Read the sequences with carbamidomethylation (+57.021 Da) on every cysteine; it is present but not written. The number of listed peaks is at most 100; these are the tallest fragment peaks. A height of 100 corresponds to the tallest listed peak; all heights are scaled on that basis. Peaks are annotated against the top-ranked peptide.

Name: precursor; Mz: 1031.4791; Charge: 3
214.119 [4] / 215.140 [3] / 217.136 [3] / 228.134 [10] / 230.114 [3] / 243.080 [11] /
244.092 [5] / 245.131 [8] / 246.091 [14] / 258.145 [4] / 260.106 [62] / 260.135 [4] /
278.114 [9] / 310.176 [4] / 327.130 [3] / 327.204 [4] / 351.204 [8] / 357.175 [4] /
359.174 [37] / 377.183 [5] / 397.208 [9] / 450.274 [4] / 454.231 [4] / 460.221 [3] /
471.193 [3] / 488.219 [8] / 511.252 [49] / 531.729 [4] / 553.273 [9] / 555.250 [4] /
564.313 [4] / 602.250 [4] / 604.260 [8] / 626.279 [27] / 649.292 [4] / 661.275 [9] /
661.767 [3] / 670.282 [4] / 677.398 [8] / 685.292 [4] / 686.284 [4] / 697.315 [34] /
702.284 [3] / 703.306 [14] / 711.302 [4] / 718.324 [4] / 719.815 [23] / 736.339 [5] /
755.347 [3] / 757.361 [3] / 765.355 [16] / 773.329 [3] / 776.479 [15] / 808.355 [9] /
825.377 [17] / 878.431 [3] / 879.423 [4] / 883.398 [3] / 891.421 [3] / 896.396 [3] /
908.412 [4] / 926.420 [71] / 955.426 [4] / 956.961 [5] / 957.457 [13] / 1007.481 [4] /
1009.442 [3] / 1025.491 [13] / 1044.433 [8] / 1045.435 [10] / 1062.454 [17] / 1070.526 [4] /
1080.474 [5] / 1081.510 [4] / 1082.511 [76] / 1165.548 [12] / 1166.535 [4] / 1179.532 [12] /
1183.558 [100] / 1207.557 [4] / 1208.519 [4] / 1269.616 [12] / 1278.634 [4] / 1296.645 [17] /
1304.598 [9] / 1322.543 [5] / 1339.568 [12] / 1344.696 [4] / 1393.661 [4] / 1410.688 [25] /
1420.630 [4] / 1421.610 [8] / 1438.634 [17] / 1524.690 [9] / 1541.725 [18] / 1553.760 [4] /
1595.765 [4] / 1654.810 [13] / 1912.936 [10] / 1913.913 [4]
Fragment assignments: 310.176: y2, 397.208: y3, 454.231: y4, 511.252: y5, 626.279: y6, 697.315: y7, 825.377: y8, 926.420: y9, 1025.491: y10, 1082.511: y11, 1183.558: y12, 1296.645: y13, 1410.688: y14, 1541.725: y15, 1654.810: y16, 260.106: b2, 359.174: b3, 488.219: b4, 703.306: b6, 1062.454: b10, 1339.568: b12, 1438.634: b13, 908.412: y9-H2O, 1007.481: y10-H2O, 1165.548: y12-H2O, 1166.535: y12-NH3, 1278.634: y13-H2O, 1393.661: y14-NH3, 1524.690: y15-NH3, 243.080: b2-NH3, 471.193: b4-NH3, 685.292: b6-H2O, 686.284: b6-NH3, 1044.433: b10-H2O, 1045.435: b10-NH3, 1322.543: b12-NH3, 1421.610: b13-NH3, 460.221: a4, 214.119: int NV, 215.140: int IT, 217.136: int LM-CO, 228.134: int QV, 230.114: int TQ, 244.092: int EN, 245.131: int LM, 246.091: int MN, 258.145: int TGV, 278.114: int YN, 327.204: int NVL, 357.175: int QVE, 377.183: int YNV
What it could be:
1. MQVENTSGNTYNVLMNITGVTQADGGSYK, 99%
Modifications: none
Monoisotopic mass: 3091.4227 Da
Explained intensity: 74%
Cleavages seen: 21 of 28
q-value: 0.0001
Stretches of unproven order: M1-Q2, N5-T6, S7-T10, Y11-N12, Y28-K29

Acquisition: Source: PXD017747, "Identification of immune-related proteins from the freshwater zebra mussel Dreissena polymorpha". This sample is of Dreissena polymorpha origin. Enzymatic digestion was performed using trypsin. Analysis was carried out on Q Exactive HF.